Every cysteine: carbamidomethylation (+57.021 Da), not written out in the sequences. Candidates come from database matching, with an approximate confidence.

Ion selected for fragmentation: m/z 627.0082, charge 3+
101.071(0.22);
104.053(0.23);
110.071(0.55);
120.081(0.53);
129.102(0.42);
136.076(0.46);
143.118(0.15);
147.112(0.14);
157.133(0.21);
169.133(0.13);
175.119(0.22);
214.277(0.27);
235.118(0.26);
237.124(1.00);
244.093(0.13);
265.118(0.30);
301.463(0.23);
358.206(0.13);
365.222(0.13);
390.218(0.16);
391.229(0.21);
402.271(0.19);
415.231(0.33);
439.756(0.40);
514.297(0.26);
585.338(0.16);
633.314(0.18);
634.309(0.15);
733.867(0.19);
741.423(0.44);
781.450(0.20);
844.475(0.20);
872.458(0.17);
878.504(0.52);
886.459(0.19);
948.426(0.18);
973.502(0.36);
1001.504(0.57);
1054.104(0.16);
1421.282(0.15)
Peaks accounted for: b8 = 1001.504; y9 = 878.504; b6 = 741.423; y1-H2O = 129.102; y9(2+) = 439.756; y4 = 415.231; y5 = 514.297; immonium M = 104.053; immonium Q = 101.071; y8(2+) = 391.229; y8 = 781.450; b7 = 872.458; y6 = 585.338; y1 = 147.112; y3 = 358.206
Match: LRIETQMEPPVAVGPNK (very strong, 99%)
Backbone bonds with an ion: 9 of 16; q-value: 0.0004; Neutral mass: 1878.003 Da; Order not fixed by the main ion series: L1-Q6, P10-V11, P15-N16

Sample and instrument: This sample is of Sus scrofa domesticus origin. Protease used: trypsin. The instrument in this experiment was Q Exactive HF; ions were fragmented by HCD.